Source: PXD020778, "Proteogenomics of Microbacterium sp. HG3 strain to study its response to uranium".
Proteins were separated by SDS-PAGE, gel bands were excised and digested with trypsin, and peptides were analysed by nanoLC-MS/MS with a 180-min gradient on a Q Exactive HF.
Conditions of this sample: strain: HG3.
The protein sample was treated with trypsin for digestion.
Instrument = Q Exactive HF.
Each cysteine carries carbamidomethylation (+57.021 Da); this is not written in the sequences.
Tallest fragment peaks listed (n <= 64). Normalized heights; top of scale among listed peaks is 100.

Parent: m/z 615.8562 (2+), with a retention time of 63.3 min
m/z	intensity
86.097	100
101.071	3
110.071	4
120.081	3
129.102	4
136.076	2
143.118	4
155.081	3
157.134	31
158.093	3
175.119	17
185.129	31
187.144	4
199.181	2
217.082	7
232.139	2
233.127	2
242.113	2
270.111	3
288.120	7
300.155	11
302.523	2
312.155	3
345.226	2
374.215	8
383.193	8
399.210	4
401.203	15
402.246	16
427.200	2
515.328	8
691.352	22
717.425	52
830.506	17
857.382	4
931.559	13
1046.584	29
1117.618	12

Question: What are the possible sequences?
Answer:
1. IADTITTLGLGR	0.99

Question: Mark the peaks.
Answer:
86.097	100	Imm-L/I
101.071	3	unassigned
110.071	4	unassigned
120.081	3	unassigned
129.102	4	unassigned
136.076	2	unassigned
143.118	4	unassigned
155.081	3	unassigned
157.134	31	a2
158.093	3	y1-NH3
175.119	17	y1
185.129	31	b2
187.144	4	unassigned
199.181	2	unassigned
217.082	7	int DT
232.139	2	y2
233.127	2	unassigned
242.113	2	unassigned
270.111	3	int ADT-H2O
288.120	7	int ADT
300.155	11	b3
302.523	2	unassigned
312.155	3	unassigned
345.226	2	y3
374.215	8	unassigned
383.193	8	b4-H2O
399.210	4	unassigned
401.203	15	b4
402.246	16	y4
427.200	2	unassigned
515.328	8	y5
691.352	22	unassigned
717.425	52	y7
830.506	17	y8
857.382	4	unassigned
931.559	13	y9
1046.584	29	y10
1117.618	12	y11

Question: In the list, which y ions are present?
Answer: y1, y2, y3, y4, y5, y7, y8, y9, y10 and y11.